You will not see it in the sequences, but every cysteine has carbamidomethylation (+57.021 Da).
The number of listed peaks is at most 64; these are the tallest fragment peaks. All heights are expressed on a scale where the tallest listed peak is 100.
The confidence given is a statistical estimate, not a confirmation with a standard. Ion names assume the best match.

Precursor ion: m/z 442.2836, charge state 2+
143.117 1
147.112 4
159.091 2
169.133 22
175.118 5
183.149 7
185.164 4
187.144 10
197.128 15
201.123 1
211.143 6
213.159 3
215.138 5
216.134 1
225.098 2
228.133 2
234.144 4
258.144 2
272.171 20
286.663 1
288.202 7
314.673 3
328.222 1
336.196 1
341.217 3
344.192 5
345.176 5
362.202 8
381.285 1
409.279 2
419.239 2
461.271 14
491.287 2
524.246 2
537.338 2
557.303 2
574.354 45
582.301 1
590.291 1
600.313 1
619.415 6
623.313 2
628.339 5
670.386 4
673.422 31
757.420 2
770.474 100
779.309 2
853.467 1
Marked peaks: [(147.11, "y1+"), (169.13, "internal PV-CO"), (183.15, "a2+"), (185.16, "internal VL-CO"), (197.13, "internal PV"), (211.14, "b2+"), (213.16, "internal VL"), (216.13, "y2-H2O+"), (228.13, "internal VQ"), (234.14, "y2+"), (341.22, "internal LVQ"), (344.19, "y3-H2O+"), (345.18, "y3-NH3+"), (362.20, "y3+"), (409.28, "internal PVLV"), (461.27, "y4+"), (537.34, "internal PVLVQ"), (574.35, "y5+"), (673.42, "y6+"), (770.47, "y7+")]
Interpretation: IPVLVQSK (firm)
Molecular formula: C41H74N10O11 | Monoisotopic mass: 882.5539 Da | Share of listed intensity explained: 75% | Protein: GTP-binding protein 1 (Gtpbp1, O08582) | Protein's organism: Mus musculus | Neutral mass: 882.553 Da | Residues the ladder does not order: none

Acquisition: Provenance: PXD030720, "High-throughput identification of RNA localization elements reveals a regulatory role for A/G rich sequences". The specimen is from Mus musculus. Recorded for this sample: material: RNA pull-down eluate from differentiated neuronal cell lysate; extract: desthiobiotinylated RNA affinity purification. The digesting enzyme was trypsin. Instrument for these spectra: Q Exactive HF. The software merged each recognised isotope cluster into one peak at charge 1.